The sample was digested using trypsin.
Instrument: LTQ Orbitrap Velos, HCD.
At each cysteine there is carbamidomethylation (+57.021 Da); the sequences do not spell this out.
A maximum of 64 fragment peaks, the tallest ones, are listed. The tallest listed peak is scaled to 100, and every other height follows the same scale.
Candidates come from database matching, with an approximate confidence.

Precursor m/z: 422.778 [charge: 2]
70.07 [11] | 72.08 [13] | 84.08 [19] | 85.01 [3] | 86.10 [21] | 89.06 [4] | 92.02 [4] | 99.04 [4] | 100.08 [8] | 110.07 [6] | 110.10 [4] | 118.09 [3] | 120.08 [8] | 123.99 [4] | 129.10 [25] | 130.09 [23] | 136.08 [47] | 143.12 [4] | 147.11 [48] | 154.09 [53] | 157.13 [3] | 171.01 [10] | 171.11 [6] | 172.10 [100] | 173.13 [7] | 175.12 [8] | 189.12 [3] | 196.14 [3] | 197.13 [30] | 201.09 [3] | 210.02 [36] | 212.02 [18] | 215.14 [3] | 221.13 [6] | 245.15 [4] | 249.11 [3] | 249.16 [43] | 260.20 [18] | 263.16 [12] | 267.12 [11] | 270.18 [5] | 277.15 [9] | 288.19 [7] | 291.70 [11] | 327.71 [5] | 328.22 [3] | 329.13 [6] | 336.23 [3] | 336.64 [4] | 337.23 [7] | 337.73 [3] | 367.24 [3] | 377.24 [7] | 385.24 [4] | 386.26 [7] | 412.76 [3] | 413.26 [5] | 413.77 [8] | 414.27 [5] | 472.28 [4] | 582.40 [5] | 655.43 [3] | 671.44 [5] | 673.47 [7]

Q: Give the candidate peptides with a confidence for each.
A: TIIGSILK
Reliability: firm, 98%

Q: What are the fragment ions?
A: y1 147.11, b2-18 197.13, y1-18 129.10, y1-17 130.09, immonium L/I 86.10, immonium K-17 84.08, y2 260.20, precursor-18(2+) 413.77, precursor-17(2+) 414.27, b4 385.24, b5 472.28, b3 328.22, b4-18 367.24, b2 215.14

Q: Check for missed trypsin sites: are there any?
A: There are none.

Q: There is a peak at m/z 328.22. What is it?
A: For m/z 328.22, the assignment is b3: the first 3 residues (TII), charge 1+.